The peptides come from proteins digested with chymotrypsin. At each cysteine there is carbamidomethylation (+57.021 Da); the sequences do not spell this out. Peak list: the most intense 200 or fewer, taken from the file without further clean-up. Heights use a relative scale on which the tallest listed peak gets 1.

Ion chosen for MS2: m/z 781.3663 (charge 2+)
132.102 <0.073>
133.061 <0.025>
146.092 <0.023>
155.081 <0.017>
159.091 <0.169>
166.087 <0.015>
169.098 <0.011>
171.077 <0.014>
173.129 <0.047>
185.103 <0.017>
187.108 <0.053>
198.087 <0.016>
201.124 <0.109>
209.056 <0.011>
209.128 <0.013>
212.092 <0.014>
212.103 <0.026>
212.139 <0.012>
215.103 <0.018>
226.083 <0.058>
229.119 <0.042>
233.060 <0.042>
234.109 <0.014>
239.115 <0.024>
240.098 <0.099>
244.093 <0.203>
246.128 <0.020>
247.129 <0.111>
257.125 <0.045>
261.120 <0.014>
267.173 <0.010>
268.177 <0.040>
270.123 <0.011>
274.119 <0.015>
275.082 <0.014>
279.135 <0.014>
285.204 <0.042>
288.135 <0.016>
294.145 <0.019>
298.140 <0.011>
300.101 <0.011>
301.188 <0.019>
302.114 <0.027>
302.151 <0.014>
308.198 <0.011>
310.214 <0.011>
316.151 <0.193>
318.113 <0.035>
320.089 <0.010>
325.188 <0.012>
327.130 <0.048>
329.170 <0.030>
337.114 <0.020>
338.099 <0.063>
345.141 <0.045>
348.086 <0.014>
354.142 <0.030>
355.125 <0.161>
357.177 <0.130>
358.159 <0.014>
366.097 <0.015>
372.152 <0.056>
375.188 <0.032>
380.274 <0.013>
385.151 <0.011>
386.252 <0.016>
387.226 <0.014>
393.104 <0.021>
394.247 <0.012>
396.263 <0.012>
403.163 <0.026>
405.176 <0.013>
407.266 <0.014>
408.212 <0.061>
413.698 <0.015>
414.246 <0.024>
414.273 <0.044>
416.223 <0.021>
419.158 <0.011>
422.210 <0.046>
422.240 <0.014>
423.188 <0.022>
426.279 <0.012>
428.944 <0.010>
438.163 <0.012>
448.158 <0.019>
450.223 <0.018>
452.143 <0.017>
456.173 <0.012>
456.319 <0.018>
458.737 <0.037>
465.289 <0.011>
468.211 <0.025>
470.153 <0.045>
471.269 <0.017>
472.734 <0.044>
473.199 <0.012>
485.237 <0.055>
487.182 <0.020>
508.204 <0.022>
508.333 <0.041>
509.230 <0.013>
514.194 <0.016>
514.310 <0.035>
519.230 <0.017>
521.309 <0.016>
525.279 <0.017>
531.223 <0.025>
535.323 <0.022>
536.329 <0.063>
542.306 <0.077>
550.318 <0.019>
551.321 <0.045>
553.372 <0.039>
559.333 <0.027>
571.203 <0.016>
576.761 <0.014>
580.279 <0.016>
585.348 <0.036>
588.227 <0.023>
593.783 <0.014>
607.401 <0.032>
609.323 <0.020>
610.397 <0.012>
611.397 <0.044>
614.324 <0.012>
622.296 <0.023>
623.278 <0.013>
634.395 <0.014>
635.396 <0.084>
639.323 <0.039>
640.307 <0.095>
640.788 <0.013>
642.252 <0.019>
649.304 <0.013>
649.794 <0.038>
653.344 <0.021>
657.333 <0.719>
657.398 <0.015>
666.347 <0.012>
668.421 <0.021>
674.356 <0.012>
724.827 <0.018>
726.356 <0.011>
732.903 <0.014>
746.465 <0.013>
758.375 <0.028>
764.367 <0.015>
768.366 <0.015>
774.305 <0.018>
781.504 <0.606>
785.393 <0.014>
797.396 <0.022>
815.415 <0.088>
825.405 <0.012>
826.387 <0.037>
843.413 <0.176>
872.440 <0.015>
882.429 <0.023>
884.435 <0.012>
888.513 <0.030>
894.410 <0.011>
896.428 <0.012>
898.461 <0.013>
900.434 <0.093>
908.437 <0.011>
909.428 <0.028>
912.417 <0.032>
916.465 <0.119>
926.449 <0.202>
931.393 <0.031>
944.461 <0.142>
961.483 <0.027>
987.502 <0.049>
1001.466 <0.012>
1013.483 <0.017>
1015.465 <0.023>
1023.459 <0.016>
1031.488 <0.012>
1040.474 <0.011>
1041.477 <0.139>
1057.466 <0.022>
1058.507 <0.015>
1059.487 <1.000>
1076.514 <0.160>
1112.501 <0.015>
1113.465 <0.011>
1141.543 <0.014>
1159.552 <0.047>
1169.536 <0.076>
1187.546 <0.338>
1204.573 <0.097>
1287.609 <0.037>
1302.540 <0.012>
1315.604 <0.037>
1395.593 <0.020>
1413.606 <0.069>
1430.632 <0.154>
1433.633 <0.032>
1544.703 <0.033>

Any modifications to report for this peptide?
Nope.

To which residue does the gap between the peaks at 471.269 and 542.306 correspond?
Observed difference: 71.037. Matching residue: alanine (A). Residue mass: 71.037.

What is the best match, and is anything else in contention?
KREGADWTDQQDL
Confidence: secure
Alternative assignments: none close

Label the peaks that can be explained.
132.102 (y1); 159.091 (imm W); 229.119 (y2-H2O); 244.093 (internal-DQ); 247.129 (y2); 257.125 (internal-QQ); 268.177 (b2-NH3); 270.123 (internal-WT-H2O); 274.119 (internal-DW-CO); 285.204 (b2); 288.135 (internal-WT); 302.114 (internal-DW); 327.130 (internal-TDQ-H2O); 329.170 (b6++); 345.141 (internal-TDQ); 357.177 (y3-H2O); 358.159 (y3-NH3); 372.152 (internal-DQQ); 375.188 (y3); 385.151 (internal-DWT-H2O); 386.252 (a3); 403.163 (internal-DWT); 413.698 (b7-NH3++); 414.246 (b3); 422.210 (b7++); 471.269 (b4); 472.734 (b8++); 473.199 (internal-TDQQ); 485.237 (y4-H2O); 487.182 (internal-DQQD); 514.310 (a5); 525.279 (b5-NH3); 531.223 (internal-WTDQ); 542.306 (b5); 639.323 (b6-H2O); 640.307 (b6-NH3); 649.304 (b11-H2O++); 649.794 (b11-NH3++); 657.333 (b6); 815.415 (a7); 825.405 (b7-H2O); 826.387 (b7-NH3); 843.413 (b7); 916.465 (a8); 926.449 (b8-H2O); 944.461 (b8); 1031.488 (a9); 1041.477 (b9-H2O); 1059.487 (b9); 1159.552 (a10); 1169.536 (b10-H2O); 1187.546 (b10); 1287.609 (a11); 1315.604 (b11); 1413.606 (b12-NH3); 1430.632 (b12); 1433.633 (y12)